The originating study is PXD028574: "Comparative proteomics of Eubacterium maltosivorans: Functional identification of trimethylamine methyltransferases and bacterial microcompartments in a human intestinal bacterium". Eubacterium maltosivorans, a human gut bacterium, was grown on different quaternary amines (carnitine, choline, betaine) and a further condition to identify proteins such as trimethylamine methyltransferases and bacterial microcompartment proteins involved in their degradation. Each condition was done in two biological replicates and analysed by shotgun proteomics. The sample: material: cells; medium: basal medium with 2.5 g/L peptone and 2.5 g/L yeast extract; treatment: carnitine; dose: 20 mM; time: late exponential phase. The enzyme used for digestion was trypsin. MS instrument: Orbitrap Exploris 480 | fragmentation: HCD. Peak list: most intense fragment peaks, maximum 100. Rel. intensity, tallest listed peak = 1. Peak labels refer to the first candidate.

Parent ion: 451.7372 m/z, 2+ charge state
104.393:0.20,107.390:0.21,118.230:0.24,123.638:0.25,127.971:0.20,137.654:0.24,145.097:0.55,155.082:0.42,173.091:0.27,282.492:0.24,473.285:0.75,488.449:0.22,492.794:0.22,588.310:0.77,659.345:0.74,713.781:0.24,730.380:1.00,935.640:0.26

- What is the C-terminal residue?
  Arginine, symbol R.

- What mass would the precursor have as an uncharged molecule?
  The calculation (m/z − 1.00728) × 2 returns 901.460 Da.

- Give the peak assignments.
  473.285 = y4; 588.310 = y5 +D; 659.345 = y6 +A; 730.380 = y7 +A; 173.091 = b2 +AT; 155.082 = b2-H2O; 145.097 = a2

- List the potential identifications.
  ATAADGQIR (0.99)